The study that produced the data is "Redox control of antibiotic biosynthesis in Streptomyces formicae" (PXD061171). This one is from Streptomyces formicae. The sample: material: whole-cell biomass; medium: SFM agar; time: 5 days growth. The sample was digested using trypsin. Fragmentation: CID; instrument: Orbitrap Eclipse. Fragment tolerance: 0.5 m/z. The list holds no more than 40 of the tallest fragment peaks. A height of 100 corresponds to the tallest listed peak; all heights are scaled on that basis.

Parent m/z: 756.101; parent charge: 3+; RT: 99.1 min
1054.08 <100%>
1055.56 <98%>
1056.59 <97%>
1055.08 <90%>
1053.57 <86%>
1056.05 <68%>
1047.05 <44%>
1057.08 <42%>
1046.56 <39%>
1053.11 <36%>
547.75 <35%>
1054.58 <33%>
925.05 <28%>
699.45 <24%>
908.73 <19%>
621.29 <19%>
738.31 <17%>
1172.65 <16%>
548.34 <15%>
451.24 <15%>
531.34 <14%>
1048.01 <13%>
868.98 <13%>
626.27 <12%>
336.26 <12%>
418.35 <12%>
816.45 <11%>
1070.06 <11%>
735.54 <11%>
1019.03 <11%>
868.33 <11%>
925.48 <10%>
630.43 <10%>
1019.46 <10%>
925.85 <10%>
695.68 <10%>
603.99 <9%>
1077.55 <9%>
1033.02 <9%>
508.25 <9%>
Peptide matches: {"[+304.2071]-LLVSVVQEGLFRPYGER": "90%"}
PTMs: a TMTpro tag on the N-terminus | Monoisotopic mass: 2265.2806 Da | Explained intensity: 22% | Backbone bonds with an ion: 8 of 16 | Protein match: Acyl-CoA thioesterase 2 (KY5_0530, A0A291Q216) | Organism: Streptomyces formicae | Precursor neutral mass: 2265.281 Da
Fragment annotation: b1 418.35, y11(3+) 451.24, b2 531.34, y9(2+) 547.75, y5 621.29, b3 630.43, b4-H2O 699.45, b5 816.45, y15(2+) 868.33, y16(2+) 925.05, b16(2+) 1047.05, y9-NH3 1077.55, b8 1172.65